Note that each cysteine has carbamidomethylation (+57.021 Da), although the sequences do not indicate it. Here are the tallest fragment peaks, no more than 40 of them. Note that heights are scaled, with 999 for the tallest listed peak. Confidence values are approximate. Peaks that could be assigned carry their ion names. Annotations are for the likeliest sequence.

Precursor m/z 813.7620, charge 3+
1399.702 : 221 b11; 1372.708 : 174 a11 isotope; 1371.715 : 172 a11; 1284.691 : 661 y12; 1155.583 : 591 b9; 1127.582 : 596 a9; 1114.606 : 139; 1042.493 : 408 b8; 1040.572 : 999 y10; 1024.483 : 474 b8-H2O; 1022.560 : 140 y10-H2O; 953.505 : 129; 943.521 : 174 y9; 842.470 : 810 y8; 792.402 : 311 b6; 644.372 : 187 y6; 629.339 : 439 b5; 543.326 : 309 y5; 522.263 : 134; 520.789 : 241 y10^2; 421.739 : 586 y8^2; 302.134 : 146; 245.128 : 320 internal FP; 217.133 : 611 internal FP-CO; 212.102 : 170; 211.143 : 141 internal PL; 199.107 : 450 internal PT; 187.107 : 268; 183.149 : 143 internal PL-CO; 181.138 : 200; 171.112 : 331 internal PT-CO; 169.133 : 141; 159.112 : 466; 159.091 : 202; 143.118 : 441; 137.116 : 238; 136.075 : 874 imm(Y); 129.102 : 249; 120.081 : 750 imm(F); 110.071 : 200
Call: RFPLDYYSIPFPTPTTPLTGR
Confidence: 0.90
PTMs: none
Formula: C116H171N27O31
Monoisotopic mass: 2438.2634 Da
Precursor error: +0.3 ppm
Intensity explained: 78%
Bond coverage: 9 of 20
Source protein: Ubiquitin-associated protein 2-like (UBAP2L, Q14157)
Protein positions: 829-849
Measured neutral mass: 2438.264 Da

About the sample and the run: Derived from Homo sapiens. Sample details: material: primary proximal tubular epithelial cells; method: SILAC spike-in (heavy reference), Q Exactive. How were the ions fragmented? By HCD.